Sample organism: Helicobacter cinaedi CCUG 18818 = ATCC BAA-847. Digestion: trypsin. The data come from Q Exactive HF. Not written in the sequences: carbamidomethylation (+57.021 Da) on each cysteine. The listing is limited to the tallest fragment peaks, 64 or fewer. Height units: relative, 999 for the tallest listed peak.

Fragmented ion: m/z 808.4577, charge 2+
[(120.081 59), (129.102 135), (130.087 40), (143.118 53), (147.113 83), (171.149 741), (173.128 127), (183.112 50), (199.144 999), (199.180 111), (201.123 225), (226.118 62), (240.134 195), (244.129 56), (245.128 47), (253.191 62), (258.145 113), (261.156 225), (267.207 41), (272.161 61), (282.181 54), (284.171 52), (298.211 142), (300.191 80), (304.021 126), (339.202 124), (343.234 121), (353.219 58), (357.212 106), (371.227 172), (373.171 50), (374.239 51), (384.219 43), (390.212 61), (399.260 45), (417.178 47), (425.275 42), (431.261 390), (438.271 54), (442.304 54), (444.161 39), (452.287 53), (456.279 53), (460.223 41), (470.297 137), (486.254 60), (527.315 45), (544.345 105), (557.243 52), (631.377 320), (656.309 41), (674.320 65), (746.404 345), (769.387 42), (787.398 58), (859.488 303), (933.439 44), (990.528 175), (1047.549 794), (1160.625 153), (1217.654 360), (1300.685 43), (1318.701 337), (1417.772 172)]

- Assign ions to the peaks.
  y1 +K 147.113, y2 +N 261.156, y3 +L 374.239, y4 +G 431.261, y5 +L 544.345, y6 +S 631.377, y7 +N[Deamidated] 746.404, y8 +I 859.488, y9 +M 990.528, y10 +G 1047.549, y11 +L 1160.625, y12 +G 1217.654, y13 +T 1318.701, y14 +V 1417.772, b2 +VV 199.144, b3 +V 298.211, b4 +T 399.260, b5 +G 456.279, y1-H2O 129.102, y1-NH3 130.087, y2-NH3 244.129, y3-NH3 357.212, y5-NH3 527.315, y13-H2O 1300.685, b5-H2O 438.271, a2 171.149, internal VT-CO 173.128, internal VT-H2O 183.112, internal VT 201.123, internal VTG-H2O 240.134, internal VTG 258.145, internal TGL 272.161, internal VVT-H2O 282.181, internal VVT 300.191, internal VTGL 371.227, internal N[Deamidated]SLG 373.171, internal GMIN[Deamidated] 417.178

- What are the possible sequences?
    VVVTGLGMIN[Deamidated]SLGLNK, 99%

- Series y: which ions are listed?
  y1, y2, y3, y4, y5, y6, y7, y8, y9, y10, y11, y12, y13 and y14.